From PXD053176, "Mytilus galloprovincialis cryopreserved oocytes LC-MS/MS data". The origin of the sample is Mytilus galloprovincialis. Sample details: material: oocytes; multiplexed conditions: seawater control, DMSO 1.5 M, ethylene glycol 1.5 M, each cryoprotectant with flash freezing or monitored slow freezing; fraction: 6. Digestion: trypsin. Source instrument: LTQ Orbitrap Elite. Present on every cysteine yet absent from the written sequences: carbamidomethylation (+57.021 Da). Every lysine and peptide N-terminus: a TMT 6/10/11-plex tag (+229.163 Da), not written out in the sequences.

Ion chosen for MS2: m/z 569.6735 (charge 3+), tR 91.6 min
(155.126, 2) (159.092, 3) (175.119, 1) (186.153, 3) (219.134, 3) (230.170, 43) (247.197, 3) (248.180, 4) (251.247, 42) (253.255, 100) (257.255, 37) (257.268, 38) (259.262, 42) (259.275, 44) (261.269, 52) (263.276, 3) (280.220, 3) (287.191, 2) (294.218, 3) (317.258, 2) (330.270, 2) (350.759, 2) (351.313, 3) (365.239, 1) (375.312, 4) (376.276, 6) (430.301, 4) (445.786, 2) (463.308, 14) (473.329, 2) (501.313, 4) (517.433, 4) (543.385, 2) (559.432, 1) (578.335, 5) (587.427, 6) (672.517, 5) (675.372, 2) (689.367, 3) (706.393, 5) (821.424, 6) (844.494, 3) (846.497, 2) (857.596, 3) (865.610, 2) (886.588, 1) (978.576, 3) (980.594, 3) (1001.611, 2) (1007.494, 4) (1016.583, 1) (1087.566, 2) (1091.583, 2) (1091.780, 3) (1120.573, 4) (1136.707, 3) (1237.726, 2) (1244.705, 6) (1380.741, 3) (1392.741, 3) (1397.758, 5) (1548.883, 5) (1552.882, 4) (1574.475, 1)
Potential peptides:
#1 KLWDQDSK | high
Elemental formula: C69[13C]12H130N15[15N]3O21; Error: +0.9 ppm; Bonds covered: 7 of 7; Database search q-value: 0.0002; Taxon: Mytilus galloprovincialis
Annotated peaks: 159.092 immonium W, 230.170 cleaved tag, 294.218 b1²⁺, 350.759 b2²⁺, 376.276 y1, 463.308 y2, 501.313 b4²⁺, 559.432 a1, 578.335 y3, 587.427 b1, 672.517 a2, 689.367 y4-NH3, 706.393 y4, 821.424 y5, 886.588 b3, 1001.611 b4, 1007.494 y6, 1244.705 b6